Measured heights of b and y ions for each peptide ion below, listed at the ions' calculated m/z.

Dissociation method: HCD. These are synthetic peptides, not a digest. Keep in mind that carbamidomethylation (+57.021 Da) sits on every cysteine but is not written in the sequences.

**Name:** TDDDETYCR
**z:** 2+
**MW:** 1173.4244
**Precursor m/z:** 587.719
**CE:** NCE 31
(175.119;14) (y1+)
(217.082;56) (b2+)
(332.109;20) (b3+)
(335.150;19) (y2+)
(447.136;13) (b4+)
(498.213;44) (y3+)
(576.178;3) (b5+)
(599.261;68) (y4+)
(728.303;47) (y5+)
(843.330;43) (y6+)
(958.357;100) (y7+)
(1073.384;32) (y8+)
$$$$

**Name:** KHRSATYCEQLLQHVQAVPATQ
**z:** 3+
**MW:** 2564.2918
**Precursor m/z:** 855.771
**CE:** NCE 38
(147.076;82) (y1+)
(248.124;100) (y2+)
(266.161;4) (b2+)
(319.161;7) (y3+)
(416.214;58) (y4+)
(422.262;4) (b3+)
(422.725;3) (b7++)
(502.740;3) (b8++)
(509.294;2) (b4+)
(515.282;2) (y5+)
(567.261;11) (b9++)
(580.331;2) (b5+)
(631.291;37) (b10++)
(687.833;35) (b11++)
(744.375;23) (b12++)
(808.404;22) (b13++)
(844.442;6) (b7+)
(876.934;26) (b14++)
(926.468;18) (b15++)
(990.497;17) (b16++)
(1026.016;10) (b17++)
(1075.550;2) (b18++)
(1133.516;8) (b9+)
(1261.574;6) (b10+)
(1374.658;3) (b11+)
(1487.742;3) (b12+)
(1615.801;2) (b13+)
$$$$

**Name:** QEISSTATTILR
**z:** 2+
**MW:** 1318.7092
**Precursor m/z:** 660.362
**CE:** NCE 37
(175.119;27) (y1+)
(258.108;35) (b2+)
(288.203;9) (y2+)
(371.193;8) (b3+)
(401.287;7) (y3+)
(502.335;10) (y4+)
(603.382;25) (y5+)
(674.420;29) (y6+)
(775.467;33) (y7+)
(862.499;49) (y8+)
(949.531;100) (y9+)
(1062.615;65) (y10+)
(1191.658;6) (y11+)
$$$$

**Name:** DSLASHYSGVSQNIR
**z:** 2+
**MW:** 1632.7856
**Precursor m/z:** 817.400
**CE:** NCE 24
(175.119;18) (y1+)
(316.150;14) (b3+)
(387.187;14) (b4+)
(580.794;79) (y10++)
(611.278;30) (b6+)
(617.337;36) (y5+)
(624.310;33) (y11++)
(659.829;31) (y12++)
(716.371;26) (y13++)
(759.887;55) (y14++)
(773.426;43) (y7+)
(774.342;49) (b7+)
(860.458;100) (y8+)
(861.374;25) (b8+)
(1017.464;15) (b10+)
(1023.522;78) (y9+)
(1160.581;24) (y10+)
(1247.613;39) (y11+)
$$$$

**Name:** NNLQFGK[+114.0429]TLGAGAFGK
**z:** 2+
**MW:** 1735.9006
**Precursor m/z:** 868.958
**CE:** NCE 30
(147.113;10) (y1+)
(204.134;26) (y2+)
(229.093;100) (b2+)
(342.177;79) (b3+)
(351.203;36) (y3+)
(422.240;7) (y4+)
(470.236;32) (b4+)
(479.261;33) (y5+)
(550.298;17) (y6+)
(607.320;62) (y7+)
(617.304;15) (b5+)
(634.343;9) (y12++)
(674.326;5) (b6+)
(698.373;11) (y13++)
(720.404;29) (y8+)
(754.915;27) (y14++)
(811.936;42) (y15++)
(821.452;55) (y9+)
(916.464;14) (b7+)
(1063.589;22) (y10+)
(1120.611;83) (y11+)
(1130.595;6) (b9+)
(1267.679;90) (y12+)
(1395.738;33) (y13+)
$$$$

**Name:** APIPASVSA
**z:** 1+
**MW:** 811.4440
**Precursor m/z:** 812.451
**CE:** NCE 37
(169.097;100) (b2+)
(177.087;23) (y2+)
(276.155;3) (y3+)
(282.181;15) (b3+)
(363.187;5) (y4+)
(379.234;12) (b4+)
(434.225;3) (y5+)
(450.271;6) (b5+)
(531.277;39) (y6+)
(537.303;3) (b6+)
$$$$

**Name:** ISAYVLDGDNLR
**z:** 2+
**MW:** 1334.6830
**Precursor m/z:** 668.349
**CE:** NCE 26
(175.119;3) (y1+)
(201.123;15) (b2+)
(272.160;16) (b3+)
(288.203;2) (y2+)
(402.246;6) (y3+)
(435.224;18) (b4+)
(451.241;3) (y8++)
(517.273;4) (y4+)
(532.772;5) (y9++)
(534.292;20) (b5+)
(568.291;3) (y10++)
(574.294;30) (y5+)
(611.807;1) (y11++)
(647.376;3) (b6+)
(689.321;54) (y6+)
(762.403;2) (b7+)
(802.405;100) (y7+)
(901.474;56) (y8+)
(1064.537;23) (y9+)
(1135.574;17) (y10+)
(1222.606;12) (y11+)
$$$$

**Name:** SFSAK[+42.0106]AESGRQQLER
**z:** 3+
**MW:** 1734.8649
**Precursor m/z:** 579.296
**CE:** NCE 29
(175.119;2) (y1+)
(235.108;9) (b2+)
(322.140;2) (b3+)
(487.262;5) (y8++)
(551.784;6) (y9++)
(587.302;24) (y10++)
(672.355;23) (y11++)
(673.363;1) (y5+)
(707.873;22) (y12++)
(751.390;100) (y13++)
(824.924;1) (y14++)
$$$$

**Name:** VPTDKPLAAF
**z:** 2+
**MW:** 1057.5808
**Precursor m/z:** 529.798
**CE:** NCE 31
(166.086;19) (y1+)
(197.128;7) (b2+)
(237.123;11) (y2+)
(411.740;3) (b8++)
(413.203;1) (b4+)
(447.258;6) (b9++)
(480.263;100) (y9++)
(518.297;6) (y5+)
(541.298;2) (b5+)
(646.392;2) (y6+)
(751.435;2) (b7+)
(761.419;7) (y7+)
(822.472;5) (b8+)
(862.467;21) (y8+)
(893.509;5) (b9+)
(959.520;10) (y9+)
$$$$

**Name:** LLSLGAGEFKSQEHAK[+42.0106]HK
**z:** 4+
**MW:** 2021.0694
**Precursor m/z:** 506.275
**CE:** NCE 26
(147.113;3) (y1+)
(227.175;19) (b2+)
(314.207;3) (b3+)
(427.895;2) (y10+++)
(489.916;2) (y12+++)
(513.595;3) (y13+++)
(525.314;2) (y4+)
(532.602;34) (y14+++)
(567.804;2) (y9++)
(570.297;20) (y15+++)
(599.308;100) (y16+++)
(616.338;4) (b12++)
(637.002;16) (y17+++)
(641.339;6) (y10++)
(705.860;3) (y11++)
(734.371;20) (y12++)
(769.889;6) (y13++)
(798.400;70) (y14++)
(854.942;4) (y15++)
(898.458;2) (y16++)
(1006.506;2) (y8+)
$$$$

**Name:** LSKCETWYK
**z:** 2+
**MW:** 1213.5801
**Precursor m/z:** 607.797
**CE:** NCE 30
(147.113;47) (y1+)
(201.123;16) (b2+)
(310.176;34) (y2+)
(489.249;11) (b4+)
(496.255;11) (y3+)
(507.739;73) (y7++)
(551.255;100) (y8++)
(597.303;21) (y4+)
(618.292;3) (b5+)
(719.339;4) (b6+)
(726.346;21) (y5+)
(886.376;98) (y6+)
(905.419;9) (b7+)
(1014.471;30) (y7+)
(1068.482;8) (b8+)
(1101.503;31) (y8+)
$$$$

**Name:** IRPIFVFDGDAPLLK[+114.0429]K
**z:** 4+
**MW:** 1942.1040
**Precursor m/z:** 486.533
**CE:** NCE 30
(147.113;6) (y1+)
(251.671;1) (y3++)
(270.192;5) (b2+)
(314.202;6) (b5++)
(356.739;26) (y5++)
(363.737;10) (b6++)
(389.251;21) (y2+)
(392.258;7) (y6++)
(437.271;1) (b7++)
(478.282;5) (y8++)
(480.329;32) (b4+)
(494.784;2) (b8++)
(502.335;30) (y3+)
(535.796;5) (y9++)
(580.809;5) (b10++)
(609.330;9) (y10++)
(615.419;14) (y4+)
(627.398;100) (b5+)
(712.472;70) (y5+)
(726.466;60) (b6+)
(783.509;15) (y6+)
(873.535;3) (b7+)
(898.536;4) (y7+)
(955.557;12) (y8+)
(1070.584;8) (y9+)
(1160.610;2) (b10+)
$$$$

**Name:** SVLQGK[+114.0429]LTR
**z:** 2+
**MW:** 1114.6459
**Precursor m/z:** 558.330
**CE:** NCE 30
(175.119;10) (y1+)
(187.108;48) (b2+)
(276.167;12) (y2+)
(300.192;14) (b3+)
(316.198;1) (y4++)
(389.251;13) (y3+)
(408.738;9) (y6++)
(428.250;3) (b4+)
(465.280;62) (y7++)
(631.389;8) (y4+)
(688.410;100) (y5+)
(727.410;2) (b6+)
(816.469;61) (y6+)
(929.553;56) (y7+)
$$$$